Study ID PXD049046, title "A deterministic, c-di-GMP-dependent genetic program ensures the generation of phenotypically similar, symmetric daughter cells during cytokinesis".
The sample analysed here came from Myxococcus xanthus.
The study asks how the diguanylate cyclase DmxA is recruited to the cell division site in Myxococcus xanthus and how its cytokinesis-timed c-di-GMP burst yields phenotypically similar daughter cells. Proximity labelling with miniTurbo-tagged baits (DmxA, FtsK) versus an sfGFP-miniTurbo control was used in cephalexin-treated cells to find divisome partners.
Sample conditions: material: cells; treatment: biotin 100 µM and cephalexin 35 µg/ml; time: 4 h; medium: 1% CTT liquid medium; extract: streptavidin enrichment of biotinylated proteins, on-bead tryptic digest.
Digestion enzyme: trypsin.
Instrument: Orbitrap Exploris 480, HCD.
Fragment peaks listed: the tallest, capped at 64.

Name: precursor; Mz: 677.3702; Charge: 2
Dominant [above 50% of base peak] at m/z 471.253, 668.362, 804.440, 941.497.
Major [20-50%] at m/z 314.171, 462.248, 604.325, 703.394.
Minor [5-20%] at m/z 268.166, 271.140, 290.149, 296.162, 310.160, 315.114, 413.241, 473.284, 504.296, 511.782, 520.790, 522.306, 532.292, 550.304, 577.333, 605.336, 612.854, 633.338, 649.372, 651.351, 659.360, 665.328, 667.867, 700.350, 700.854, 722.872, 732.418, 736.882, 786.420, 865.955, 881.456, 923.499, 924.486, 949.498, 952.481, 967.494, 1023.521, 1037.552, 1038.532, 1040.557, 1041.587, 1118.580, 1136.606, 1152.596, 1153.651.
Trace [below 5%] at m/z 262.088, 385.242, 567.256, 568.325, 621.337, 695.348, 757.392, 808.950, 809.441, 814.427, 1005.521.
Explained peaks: 296.16 (b(3)-H2O), 314.17 (b(3)), 385.24 (a(4)), 413.24 (b(4)), 462.25 (y(8)-H2O++), 471.25 (y(8)++), 473.28 (y(4)), 511.78 (y(9)-H2O++), 520.79 (y(9)++), 522.31 (a(5)), 532.29 (b(5)-H2O), 550.30 (b(5)), 568.33 (y(10)-H2O++), 577.33 (y(10)++), 604.33 (y(5)), 612.85 (y(11)++), 633.34 (b(6)-H2O), 651.35 (b(6)), 668.36 (parent-H2O++), 703.39 (y(6)), 804.44 (y(7)), 881.46 (b(8)), 923.50 (y(8)-H2O), 941.50 (y(8)), 1040.56 (y(9)), 1153.65 (y(10))
Top hit: EALVHTVMANLR, 0.99
PTMs: none | Molecular formula: C58H100N18O17S | Error: +1.8 ppm | Bonds covered: 8 of 11 | Source protein: Aspartate--tRNA(Asp/Asn) ligase (aspS, A0A7Y4MUL5) | Residues: 410-421 | Protein's organism: Myxococcus xanthus